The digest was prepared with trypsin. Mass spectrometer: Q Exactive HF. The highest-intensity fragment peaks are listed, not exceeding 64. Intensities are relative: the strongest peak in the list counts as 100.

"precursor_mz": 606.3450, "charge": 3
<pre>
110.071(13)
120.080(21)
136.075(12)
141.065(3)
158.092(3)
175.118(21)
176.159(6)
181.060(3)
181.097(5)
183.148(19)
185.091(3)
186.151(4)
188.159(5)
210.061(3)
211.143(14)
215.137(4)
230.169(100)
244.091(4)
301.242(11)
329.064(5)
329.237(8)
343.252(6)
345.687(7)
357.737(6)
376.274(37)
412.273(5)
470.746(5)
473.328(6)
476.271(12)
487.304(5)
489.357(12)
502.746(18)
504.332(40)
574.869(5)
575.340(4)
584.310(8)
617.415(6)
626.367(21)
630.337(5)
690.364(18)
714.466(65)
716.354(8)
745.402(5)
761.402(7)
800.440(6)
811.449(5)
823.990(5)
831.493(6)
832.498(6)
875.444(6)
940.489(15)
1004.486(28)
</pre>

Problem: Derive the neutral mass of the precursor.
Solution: Taking the proton mass 1.00728 off the m/z and then multiplying by 3 gives 1816.013 Da.

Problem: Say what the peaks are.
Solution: 376.274 y1 +K[TMT6plex], 504.332 y2 +Q, 617.415 y3 +I, 714.466 y4 +P, 357.737 y4++, 329.237 b1 +[TMT6plex]-V, 476.271 b2 +M[Oxidation], 575.340 b3 +V, 690.364 b4 +D, 761.402 b5 +A, 875.444 b6 +N, 1004.486 b7 +E, 487.304 y2-NH3, 412.273 b2-CH4SO, 626.367 b4-CH4SO, 811.449 b6-CH4SO, 940.489 b7-CH4SO, 301.242 a1, 230.169 whole tag

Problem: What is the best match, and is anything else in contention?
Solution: [TMT6plex]-VM[Oxidation]VDANEVPIQK[TMT6plex] [99%]

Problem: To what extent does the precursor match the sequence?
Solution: The theoretical value, m/z 606.3463, yields a relative error of -2.1 ppm.

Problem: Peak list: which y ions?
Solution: y1, y2, y3 and y4.